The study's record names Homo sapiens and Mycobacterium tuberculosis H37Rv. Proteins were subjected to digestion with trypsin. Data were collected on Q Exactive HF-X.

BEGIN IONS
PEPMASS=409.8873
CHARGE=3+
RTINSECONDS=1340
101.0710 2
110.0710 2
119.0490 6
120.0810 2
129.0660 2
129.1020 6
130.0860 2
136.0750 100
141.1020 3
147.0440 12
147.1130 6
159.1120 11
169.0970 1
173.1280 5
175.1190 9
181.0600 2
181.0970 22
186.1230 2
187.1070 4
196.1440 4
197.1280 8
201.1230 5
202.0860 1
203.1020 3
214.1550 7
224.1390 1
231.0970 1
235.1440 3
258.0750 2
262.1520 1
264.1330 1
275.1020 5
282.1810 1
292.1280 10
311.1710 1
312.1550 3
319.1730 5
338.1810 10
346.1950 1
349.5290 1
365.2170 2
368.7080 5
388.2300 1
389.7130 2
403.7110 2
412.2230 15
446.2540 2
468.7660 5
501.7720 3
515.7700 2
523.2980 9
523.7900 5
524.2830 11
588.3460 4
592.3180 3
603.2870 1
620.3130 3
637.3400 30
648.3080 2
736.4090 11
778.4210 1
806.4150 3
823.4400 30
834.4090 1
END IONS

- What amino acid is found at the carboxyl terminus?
  R, arginine.

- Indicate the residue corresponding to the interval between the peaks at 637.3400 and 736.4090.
  Measured gap 99.0690 versus residue mass 99.0684: a match to valine (V).

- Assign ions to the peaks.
  175.1190	y1
338.1810	y2
523.2980	y3
262.1520	y3^2
637.3400	y4
319.1730	y4^2
736.4090	y5
368.7080	y5^2
823.4400	y6
412.2230	y6^2
468.7660	y7^2
292.1280	b2
620.3130	y4-NH3
806.4150	y6-NH3
403.7110	y6-NH3^2
523.7900	y8-H2O^2
524.2830	y8-NH3^2
275.1020	b2-NH3
264.1330	a2
159.1120	internal SV-CO
169.0970	internal SV-H2O
173.1280	internal IS-CO
187.1070	internal SV
201.1230	internal IS
101.0710	Q immonium
136.0750	Y immonium

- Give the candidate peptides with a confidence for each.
  YQISVNK[+57.0215]YR
Certainty: 90%

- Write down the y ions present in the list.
  y1, y2, y3, y4, y5, y6 and y7.

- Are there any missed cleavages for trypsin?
  No site was missed.

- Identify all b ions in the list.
  b2.

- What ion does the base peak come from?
  The ion Y immonium gives the peak at m/z 136.0750; it corresponds to the immonium ion of tyrosine.